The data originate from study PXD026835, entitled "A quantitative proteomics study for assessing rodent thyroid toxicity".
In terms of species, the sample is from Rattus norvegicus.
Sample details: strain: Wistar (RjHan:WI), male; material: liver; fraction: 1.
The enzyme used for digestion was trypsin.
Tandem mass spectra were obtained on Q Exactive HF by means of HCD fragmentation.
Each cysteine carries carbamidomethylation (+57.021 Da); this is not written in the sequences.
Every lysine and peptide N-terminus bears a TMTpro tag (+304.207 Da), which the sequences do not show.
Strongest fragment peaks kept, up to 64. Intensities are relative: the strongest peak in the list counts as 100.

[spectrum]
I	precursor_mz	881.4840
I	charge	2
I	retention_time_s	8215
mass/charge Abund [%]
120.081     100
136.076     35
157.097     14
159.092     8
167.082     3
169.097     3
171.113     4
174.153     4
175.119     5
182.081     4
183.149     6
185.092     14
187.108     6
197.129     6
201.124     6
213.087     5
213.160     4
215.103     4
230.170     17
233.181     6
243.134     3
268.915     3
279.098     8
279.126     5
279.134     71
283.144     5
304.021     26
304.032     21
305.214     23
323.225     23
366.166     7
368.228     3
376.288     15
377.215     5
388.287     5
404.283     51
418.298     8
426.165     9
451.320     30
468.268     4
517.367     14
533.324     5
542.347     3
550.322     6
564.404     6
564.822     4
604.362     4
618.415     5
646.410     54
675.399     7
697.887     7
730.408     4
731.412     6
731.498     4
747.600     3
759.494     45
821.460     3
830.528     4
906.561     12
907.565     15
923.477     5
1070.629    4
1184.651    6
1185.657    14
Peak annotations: 182.081 [y1], 279.134 [y2], 366.166 [y3], 404.283 [b1], 517.367 [b2], 646.410 [b3], 759.494 [b4], 906.561 [b5], 1184.651 [b7], 376.288 [a1], 618.415 [a3], 731.498 [a4], 157.097 [int(SP-CO)], 167.082 [int(SP-H2O)], 185.092 [int(SP)], 187.108 [int(DV-CO)], 201.124 [int(LS)], 213.160 [int(VL)], 215.103 [int(DV)], 243.134 [int(LE)], 279.098 [int(YD)], 426.165 [int(FYD)], 120.081 [imm. F], 136.076 [imm. Y], 305.214 [whole tag]
Ranked matches:
1) VLELFYDVLSPY: 99%
Chemical formula: C80[13C]7H129N13[15N]2O23 | Precursor error: -1.5 ppm | Share of listed intensity explained: 63% | Protein: Glutathione S-transferase kappa 1 (Gstk1, P24473) | Protein's organism: Rattus norvegicus | Precursor neutral mass: 1760.953 Da | Cleavage: one end was not made by the enzyme | Order taken from the database: Y6-D7, V8-L9